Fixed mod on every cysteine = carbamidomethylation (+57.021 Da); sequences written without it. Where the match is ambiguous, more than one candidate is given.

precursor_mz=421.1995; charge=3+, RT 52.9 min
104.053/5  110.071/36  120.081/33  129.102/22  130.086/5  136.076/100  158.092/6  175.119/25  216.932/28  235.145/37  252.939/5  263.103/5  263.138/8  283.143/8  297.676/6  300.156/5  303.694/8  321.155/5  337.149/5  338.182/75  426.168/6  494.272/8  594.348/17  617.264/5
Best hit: VYFDENGVYR
Match probability: 0.90
PTMs: none
Monoisotopic mass: 1260.5775 Da
Precursor mass error: -0.7 ppm
Explained intensity: 67%
Cleavages seen: 4 of 9
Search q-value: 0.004
Source protein: Glucosyltransferase-SI (gtfC, P13470)
Organism: Streptococcus mutans
Observed mass: 1260.577 Da
Residues whose order the peaks leave open: V1-Y2, F3-N6, G7-V8
Fragment annotation: 136.08 = imm(Y); 338.18 = y2; 235.15 = a2; 120.08 = imm(F); 175.12 = y1; 494.27 = y4; 263.14 = b2; 158.09 = y1-NH3; 426.17 = int(YFD); 321.16 = y2-NH3; 263.10 = int(FD)

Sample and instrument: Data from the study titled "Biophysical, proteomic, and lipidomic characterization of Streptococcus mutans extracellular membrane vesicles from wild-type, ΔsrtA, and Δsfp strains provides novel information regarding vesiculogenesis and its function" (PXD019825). Organism: Streptococcus mutans serotype C. Bligh and Dyer protein extraction, trypsin/Lys-C digestion, nanoLC on C18 with a 260 min gradient, Q Exactive HF Orbitrap, label-free, data-dependent acquisition. The sample: material: cytoplasmic membrane; medium: Terleckyj defined medium; genotype: srtA deletion. Proteolysis: trypsin. Instrument for these spectra: Q Exactive HF.